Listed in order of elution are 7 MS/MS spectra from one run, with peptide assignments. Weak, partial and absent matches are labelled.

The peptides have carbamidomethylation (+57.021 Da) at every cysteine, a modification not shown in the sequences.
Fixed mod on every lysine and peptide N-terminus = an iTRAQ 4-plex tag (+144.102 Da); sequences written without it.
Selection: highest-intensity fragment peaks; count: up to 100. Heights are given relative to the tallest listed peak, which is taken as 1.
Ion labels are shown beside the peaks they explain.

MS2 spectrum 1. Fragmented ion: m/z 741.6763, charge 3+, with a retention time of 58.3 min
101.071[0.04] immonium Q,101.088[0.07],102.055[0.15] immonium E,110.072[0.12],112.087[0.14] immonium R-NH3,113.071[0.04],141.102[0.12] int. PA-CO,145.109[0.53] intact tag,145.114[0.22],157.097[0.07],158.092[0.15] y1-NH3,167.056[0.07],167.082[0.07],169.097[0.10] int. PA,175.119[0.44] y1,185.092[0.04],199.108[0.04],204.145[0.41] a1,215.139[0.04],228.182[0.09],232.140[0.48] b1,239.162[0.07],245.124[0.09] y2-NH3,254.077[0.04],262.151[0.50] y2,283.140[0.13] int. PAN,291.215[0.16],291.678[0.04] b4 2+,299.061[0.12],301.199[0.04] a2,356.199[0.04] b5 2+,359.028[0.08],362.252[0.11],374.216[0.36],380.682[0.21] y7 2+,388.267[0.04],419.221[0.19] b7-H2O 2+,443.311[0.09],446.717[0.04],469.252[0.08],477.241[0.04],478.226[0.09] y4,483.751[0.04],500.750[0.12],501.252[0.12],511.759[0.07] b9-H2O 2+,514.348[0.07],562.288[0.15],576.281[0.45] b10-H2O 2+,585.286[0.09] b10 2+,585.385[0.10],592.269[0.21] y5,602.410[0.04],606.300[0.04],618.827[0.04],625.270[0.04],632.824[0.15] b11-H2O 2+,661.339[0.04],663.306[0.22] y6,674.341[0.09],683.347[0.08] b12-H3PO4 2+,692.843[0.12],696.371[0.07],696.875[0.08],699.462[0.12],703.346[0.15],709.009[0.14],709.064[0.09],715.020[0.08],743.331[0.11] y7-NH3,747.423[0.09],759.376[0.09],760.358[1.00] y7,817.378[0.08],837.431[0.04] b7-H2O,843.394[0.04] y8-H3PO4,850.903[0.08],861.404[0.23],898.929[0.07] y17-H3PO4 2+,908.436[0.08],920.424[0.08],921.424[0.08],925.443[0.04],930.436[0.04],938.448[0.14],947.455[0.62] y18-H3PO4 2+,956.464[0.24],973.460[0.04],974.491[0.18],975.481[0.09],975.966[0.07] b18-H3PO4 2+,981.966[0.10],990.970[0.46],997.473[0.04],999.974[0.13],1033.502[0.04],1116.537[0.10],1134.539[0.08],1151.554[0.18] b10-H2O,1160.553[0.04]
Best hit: SPPREGSQGELT[Phospho]PANSQ[Deamidated]SR
Confidence: 0.50

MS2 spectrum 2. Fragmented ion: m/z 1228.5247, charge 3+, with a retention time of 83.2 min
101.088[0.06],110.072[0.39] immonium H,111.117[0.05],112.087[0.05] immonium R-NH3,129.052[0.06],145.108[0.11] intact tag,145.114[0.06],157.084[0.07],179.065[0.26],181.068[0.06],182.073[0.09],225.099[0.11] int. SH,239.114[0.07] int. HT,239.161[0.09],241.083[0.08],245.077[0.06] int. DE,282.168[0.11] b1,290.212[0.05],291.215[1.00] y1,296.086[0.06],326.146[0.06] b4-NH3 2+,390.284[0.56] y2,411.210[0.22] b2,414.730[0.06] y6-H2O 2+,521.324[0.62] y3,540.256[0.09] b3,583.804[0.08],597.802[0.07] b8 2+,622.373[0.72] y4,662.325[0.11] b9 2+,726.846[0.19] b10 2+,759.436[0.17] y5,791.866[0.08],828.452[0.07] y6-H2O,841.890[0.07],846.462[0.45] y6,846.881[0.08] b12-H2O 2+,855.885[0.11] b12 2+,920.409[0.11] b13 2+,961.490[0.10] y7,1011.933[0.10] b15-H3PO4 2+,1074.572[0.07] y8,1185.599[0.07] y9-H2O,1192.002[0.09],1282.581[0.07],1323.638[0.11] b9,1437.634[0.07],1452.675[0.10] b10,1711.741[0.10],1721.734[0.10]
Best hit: HEEQQRELEEEEENS[Phospho]DEDELDSHTMVK picked at isotope +1
Confidence: 0.90
Other candidates: HEEQQRELEEEEEN[Deamidated]S[Phospho]DEDELDSHTMVK, 0.05
A deamidated peptide is hard to tell from a heavier isotope of the unmodified one.
Chemical formula: C140[13C]6H229N40[15N]2O65PS | Calculated monoisotopic mass: 3681.5505 Da | Matched intensity: 79%

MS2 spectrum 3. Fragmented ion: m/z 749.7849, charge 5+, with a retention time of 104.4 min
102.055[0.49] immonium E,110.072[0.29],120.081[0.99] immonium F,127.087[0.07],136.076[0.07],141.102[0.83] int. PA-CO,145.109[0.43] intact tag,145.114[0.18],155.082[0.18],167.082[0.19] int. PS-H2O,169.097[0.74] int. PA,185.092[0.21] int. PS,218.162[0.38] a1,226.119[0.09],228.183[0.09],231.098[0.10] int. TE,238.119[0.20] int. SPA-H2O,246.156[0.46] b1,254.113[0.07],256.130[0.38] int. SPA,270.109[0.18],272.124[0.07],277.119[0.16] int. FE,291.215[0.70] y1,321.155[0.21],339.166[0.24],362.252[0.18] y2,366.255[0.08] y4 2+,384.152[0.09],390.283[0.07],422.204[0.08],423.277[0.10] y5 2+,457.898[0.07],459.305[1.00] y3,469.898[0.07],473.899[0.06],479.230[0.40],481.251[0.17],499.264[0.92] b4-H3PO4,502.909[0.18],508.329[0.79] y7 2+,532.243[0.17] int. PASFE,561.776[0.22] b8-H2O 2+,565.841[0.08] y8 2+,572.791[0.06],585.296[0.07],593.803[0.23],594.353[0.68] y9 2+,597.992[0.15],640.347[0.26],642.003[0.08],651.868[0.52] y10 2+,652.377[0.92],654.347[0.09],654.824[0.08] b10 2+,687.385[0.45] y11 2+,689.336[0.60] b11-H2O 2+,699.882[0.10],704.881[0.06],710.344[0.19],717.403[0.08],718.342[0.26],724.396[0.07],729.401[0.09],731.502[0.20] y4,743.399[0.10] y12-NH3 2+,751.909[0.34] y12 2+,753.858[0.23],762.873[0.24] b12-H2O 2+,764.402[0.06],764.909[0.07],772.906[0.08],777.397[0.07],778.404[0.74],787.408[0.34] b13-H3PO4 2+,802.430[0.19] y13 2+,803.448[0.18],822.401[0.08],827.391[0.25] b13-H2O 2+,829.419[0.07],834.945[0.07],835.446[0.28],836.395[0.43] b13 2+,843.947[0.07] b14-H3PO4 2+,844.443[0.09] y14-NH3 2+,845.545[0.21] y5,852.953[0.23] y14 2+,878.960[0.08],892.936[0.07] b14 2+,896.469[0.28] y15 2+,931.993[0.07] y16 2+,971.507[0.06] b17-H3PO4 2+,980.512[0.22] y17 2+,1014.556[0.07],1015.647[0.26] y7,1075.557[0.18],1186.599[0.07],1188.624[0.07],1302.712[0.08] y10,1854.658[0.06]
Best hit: TPSS[Phospho]PSKSPASFEIPASTTEADGDGLNKPAK picked at isotope +1
Confidence: 0.65
Other candidates: TPS[Phospho]SPSKSPASFEIPASTTEADGDGLNKPAK picked at isotope +1, 0.20; TPSSPSKS[Phospho]PASFEIPASTTEADGDGLNKPAK picked at isotope +1, 0.10
Same sequence; the site is what is uncertain.

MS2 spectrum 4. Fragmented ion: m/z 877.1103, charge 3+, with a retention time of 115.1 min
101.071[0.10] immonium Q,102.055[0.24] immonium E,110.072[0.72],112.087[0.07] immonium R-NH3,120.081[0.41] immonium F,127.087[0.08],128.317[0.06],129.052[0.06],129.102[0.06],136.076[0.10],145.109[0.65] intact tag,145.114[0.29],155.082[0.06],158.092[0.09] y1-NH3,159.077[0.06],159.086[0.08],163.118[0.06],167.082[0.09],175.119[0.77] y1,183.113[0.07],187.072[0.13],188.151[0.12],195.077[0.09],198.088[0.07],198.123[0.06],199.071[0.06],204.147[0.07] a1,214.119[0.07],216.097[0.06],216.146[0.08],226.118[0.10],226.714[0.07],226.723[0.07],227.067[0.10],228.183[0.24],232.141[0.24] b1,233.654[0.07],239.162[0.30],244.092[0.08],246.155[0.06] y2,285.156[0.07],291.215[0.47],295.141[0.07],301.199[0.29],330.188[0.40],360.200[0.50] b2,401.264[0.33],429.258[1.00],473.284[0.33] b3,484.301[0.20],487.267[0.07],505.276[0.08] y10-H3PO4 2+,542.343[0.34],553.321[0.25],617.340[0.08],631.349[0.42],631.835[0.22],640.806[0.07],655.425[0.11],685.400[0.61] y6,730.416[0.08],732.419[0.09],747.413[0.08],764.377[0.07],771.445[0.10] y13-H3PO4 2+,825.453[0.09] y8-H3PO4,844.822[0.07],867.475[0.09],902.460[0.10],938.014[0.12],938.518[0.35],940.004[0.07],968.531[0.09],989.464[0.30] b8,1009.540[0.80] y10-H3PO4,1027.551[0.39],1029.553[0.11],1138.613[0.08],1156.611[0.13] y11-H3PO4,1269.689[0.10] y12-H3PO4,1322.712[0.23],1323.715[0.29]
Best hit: SQIGETNDKLFPSAS[Phospho]PQTLAR picked at isotope +1
Confidence: 0.90
Other candidates: SQIGETNDKLFPS[Phospho]ASPQTLAR picked at isotope +1, 0.05
Same sequence; the site is what is uncertain.
Chemical formula: C105[13C]6H183N30[15N]2O39P | Calculated monoisotopic mass: 2627.3200 Da | Matched intensity: 36%

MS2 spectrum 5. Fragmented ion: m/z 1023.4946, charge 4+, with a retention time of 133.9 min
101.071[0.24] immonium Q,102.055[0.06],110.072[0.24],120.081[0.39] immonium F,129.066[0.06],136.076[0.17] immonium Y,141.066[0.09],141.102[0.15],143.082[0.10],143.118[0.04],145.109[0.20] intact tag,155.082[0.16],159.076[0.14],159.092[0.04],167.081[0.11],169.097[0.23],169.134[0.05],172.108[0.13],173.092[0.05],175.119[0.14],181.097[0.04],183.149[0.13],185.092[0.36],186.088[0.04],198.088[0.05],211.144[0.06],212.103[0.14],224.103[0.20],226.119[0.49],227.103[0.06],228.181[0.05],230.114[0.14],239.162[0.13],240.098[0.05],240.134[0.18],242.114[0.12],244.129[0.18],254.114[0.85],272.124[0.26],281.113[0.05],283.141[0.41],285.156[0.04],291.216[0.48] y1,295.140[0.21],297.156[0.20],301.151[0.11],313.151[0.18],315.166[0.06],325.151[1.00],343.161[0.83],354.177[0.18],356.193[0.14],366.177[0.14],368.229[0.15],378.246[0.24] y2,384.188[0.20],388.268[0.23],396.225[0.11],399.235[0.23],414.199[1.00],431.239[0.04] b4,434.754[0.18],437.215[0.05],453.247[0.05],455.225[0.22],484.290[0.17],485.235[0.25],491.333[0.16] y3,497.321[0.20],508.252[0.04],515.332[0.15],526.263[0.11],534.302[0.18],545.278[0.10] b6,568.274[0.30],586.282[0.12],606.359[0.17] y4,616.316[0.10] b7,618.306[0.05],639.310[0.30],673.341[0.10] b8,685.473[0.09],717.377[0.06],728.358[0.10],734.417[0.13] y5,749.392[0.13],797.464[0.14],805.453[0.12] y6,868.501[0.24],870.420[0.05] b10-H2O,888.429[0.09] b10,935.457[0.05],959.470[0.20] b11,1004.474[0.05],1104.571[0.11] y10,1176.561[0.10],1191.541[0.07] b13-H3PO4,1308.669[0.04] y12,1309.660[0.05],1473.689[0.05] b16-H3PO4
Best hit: ASGAGGAGSQAYS[Phospho]PGQPQGLLGPQAYGQGFGGGQAQDLSK picked at isotope +2
Confidence: 0.75
Other candidates: ASGAGGAGSQAY[Phospho]SPGQPQGLLGPQAYGQGFGGGQAQDLSK picked at isotope +2, 0.05
Same sequence; the site is what is uncertain.

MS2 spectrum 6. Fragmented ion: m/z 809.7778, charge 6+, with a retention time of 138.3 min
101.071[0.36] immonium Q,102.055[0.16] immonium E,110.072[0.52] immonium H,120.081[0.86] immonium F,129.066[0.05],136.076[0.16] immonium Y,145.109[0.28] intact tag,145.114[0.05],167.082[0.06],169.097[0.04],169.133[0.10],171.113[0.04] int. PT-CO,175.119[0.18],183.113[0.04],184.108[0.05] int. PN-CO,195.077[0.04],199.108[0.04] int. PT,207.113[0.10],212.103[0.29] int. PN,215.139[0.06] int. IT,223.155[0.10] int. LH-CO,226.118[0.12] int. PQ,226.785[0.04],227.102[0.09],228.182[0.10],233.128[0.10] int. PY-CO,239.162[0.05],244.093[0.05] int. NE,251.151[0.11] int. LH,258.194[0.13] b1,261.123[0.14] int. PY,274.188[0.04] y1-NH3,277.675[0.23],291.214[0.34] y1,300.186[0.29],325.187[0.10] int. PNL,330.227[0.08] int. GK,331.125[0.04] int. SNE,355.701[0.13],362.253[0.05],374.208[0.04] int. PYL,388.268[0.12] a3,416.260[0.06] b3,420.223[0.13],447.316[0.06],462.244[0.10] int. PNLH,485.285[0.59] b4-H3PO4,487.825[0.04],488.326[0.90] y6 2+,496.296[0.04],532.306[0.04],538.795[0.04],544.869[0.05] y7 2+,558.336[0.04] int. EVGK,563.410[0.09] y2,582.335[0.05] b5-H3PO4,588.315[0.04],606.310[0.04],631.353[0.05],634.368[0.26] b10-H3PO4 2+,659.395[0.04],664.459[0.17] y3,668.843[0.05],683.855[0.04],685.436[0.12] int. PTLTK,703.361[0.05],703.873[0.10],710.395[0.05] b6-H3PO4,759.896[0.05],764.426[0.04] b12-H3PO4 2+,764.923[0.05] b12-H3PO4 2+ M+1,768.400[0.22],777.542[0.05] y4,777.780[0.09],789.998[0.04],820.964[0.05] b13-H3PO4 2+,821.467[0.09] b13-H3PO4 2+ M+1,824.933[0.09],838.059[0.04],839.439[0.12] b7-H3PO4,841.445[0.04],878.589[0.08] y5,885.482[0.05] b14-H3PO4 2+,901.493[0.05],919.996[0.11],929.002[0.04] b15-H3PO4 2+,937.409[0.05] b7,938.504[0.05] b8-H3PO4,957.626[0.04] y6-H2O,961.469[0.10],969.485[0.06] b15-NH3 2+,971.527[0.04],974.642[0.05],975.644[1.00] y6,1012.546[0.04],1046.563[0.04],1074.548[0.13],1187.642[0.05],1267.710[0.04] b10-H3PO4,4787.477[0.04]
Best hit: LSAS[Phospho]PQEVGKPYLESFQPNLHITKDAASNEIPTLTKK picked at isotope +1
Confidence: 0.80
Other candidates: LSAS[Phospho]PQEVGKPYLESFQPN[Deamidated]LHITKDAASNEIPTLTKK, 0.10; LSAS[Phospho]PQEVGKPYLESFQPNLHITKDAASN[Deamidated]EIPTLTKK, 0.05
A deamidated peptide is hard to tell from a heavier isotope of the unmodified one.

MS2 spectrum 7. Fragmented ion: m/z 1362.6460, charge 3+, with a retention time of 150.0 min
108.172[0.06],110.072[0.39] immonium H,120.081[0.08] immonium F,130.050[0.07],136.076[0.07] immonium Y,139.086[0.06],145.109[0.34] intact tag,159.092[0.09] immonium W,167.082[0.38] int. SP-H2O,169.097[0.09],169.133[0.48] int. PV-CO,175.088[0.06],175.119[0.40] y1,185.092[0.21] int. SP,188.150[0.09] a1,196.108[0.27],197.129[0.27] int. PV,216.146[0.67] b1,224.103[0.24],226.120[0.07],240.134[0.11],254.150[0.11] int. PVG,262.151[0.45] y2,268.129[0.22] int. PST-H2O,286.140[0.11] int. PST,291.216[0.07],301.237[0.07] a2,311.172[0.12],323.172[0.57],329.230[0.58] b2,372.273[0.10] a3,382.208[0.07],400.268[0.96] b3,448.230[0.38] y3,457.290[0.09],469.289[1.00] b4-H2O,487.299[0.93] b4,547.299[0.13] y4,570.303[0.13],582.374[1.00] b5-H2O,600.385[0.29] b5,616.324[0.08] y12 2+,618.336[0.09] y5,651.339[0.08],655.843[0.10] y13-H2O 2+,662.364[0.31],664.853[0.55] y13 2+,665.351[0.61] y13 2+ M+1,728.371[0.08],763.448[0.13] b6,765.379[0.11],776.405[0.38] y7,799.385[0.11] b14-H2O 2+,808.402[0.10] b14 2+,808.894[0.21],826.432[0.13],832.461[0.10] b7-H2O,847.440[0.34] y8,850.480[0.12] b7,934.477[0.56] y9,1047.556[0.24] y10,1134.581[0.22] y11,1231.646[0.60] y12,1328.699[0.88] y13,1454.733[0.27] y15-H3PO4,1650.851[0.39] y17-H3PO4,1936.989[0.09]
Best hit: ALASIYSPDHTNNSFSSNPSTPVGS[Phospho]PPSLSAGTAVWSR picked at isotope +2
Confidence: 0.75
Other candidates: ALASIYS[Phospho]PDHTNNSFSSNPSTPVGSPPSLSAGTAVWSR picked at isotope +2, 0.05
Same sequence; the site is what is uncertain.

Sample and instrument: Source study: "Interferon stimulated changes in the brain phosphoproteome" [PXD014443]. Material from Mus musculus was analysed. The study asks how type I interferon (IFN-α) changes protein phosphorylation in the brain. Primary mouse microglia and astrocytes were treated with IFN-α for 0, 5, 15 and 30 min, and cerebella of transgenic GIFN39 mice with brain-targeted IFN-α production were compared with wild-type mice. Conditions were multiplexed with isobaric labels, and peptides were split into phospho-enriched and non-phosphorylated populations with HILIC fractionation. Conditions of this sample: material: primary astrocytes; extract: singly phosphorylated peptides; fraction: 2. The peptides result from digestion with trypsin. The mass spectrometer was Q Exactive.